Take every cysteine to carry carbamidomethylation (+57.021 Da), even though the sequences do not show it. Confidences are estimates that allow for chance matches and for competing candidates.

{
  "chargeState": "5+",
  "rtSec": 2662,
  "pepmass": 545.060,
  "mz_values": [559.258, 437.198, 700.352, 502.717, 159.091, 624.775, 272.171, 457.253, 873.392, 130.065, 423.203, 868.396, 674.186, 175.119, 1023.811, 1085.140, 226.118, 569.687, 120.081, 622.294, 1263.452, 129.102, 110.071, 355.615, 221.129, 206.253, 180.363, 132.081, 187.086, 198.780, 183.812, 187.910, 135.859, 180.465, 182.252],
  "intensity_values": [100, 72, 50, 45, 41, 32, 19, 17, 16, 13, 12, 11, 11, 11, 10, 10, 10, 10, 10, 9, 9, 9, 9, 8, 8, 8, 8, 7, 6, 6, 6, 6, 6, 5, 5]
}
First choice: SQAEKGVYSEKQHMGGMMGQQRPR with an M+1 precursor
Probability correct: 45%
Measured neutral mass: 2720.264 Da (M+1 peak)
Peak identities:
175.12,y(1)
272.17,y(2)
700.35,b(7)
110.07,H immonium

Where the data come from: Source organism: Homo sapiens. Acquired with HCD fragmentation.